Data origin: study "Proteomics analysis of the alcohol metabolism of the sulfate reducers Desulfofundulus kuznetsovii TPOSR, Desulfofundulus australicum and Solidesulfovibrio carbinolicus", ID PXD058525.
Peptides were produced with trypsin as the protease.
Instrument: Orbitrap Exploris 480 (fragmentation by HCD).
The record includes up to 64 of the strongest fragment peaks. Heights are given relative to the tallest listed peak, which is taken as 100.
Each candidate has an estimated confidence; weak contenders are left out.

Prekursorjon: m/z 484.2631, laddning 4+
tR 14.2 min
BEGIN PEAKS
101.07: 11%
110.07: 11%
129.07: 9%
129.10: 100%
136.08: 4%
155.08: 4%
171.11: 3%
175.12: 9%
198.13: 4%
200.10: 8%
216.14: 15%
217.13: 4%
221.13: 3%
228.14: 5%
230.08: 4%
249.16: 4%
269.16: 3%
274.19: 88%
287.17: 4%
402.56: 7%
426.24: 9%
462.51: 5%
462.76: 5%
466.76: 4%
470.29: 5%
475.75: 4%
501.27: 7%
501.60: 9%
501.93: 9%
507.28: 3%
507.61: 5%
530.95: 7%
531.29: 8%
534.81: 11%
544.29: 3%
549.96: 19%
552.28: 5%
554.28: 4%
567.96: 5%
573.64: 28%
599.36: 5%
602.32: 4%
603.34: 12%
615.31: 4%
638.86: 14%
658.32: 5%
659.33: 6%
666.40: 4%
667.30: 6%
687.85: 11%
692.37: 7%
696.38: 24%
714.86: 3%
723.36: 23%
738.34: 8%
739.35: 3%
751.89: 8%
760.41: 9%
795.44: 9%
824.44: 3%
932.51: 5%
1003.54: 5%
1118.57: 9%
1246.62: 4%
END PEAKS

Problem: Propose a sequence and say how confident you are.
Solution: SKAGAQDAHEAIRPIDVR [very high]

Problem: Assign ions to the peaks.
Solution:
- y1, 175.12
- y2, 274.19
- y5, 599.36
- y8(2+), 470.29
- y9(2+), 534.81
- y10(2+), 603.34
- y10(3+), 402.56
- y11(2+), 638.86
- y11(3+), 426.24
- y12(2+), 696.38
- y13(2+), 760.41
- y13(3+), 507.28
- y14(3+), 530.95
- y15(2+), 824.44
- y15(3+), 549.96
- y16(3+), 573.64
- y17(4+), 462.51
- b2, 216.14
- b3, 287.17
- b7, 658.32
- b16(3+), 554.28
- y13-NH3(2+), 751.89
- b2-H2O, 198.13
- b3-H2O, 269.16
- internal AG, 129.07
- internal AQ, 200.10
- immonium Q, 101.07
- immonium H, 110.07
- y17(4+) isotope, 462.76
- y13(3+) isotope, 507.61
- y14(3+) isotope, 531.29